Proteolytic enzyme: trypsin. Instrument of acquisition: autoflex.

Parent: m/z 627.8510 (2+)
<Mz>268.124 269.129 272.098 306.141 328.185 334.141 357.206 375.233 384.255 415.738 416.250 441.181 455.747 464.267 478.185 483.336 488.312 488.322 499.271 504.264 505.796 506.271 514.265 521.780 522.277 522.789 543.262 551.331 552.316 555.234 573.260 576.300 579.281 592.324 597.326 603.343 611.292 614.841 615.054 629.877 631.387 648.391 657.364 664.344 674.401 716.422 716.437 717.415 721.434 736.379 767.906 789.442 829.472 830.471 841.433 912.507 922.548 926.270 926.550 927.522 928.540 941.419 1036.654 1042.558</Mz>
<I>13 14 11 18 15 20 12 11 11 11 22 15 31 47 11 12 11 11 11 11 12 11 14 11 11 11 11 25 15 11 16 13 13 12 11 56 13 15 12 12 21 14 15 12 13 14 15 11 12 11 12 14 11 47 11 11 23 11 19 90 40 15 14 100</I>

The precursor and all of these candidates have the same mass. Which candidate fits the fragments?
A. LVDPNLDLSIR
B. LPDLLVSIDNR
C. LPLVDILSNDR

The answer is LVDPNLDLSIR, option A. Matched b and y ions stand at 11 for A, 1 for B and 1 for C.

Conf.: 99%
Ion assignments:
* 328.185 = b3
* 375.233 = y3
* 415.738 = y7^2
* 455.747 = y8-NH3^2
* 464.267 = y8^2
* 488.322 = y4
* 521.780 = y9^2
* 522.277 = y9^2+i
* 603.343 = y5
* 716.437 = y6
* 830.471 = y7
* 927.522 = y8
* 1042.558 = y9